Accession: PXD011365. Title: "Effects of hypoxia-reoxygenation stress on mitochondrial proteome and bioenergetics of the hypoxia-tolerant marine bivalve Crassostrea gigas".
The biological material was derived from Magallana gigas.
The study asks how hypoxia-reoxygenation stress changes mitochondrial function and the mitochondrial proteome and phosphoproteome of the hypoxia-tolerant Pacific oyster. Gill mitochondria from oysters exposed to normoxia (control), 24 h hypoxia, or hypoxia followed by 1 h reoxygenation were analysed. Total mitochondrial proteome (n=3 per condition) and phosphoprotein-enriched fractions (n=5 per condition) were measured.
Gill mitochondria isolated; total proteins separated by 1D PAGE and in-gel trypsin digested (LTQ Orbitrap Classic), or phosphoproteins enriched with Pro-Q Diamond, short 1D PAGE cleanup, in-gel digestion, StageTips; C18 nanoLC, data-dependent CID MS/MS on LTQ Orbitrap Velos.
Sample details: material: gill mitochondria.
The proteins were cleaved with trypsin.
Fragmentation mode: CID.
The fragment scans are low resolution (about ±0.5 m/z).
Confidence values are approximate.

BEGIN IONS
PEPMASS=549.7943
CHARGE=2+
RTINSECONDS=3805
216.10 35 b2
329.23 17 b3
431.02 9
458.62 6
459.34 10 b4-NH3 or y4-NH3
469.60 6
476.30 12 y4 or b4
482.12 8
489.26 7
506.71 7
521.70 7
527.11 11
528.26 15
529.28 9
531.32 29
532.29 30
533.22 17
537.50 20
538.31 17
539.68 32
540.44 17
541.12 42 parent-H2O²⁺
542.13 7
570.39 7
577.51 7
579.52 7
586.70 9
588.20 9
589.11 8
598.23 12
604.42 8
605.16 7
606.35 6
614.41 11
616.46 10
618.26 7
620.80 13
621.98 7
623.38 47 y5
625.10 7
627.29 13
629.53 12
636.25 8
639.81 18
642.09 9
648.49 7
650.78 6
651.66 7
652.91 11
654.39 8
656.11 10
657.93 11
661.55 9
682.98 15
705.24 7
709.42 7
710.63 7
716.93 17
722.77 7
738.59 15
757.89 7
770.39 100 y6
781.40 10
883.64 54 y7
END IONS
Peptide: TNIFFDTIK [near certain, 99%]
Calculated mass: 1097.5757 Da; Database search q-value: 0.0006; Order not shown by the fragments: T1-N2, F5-K9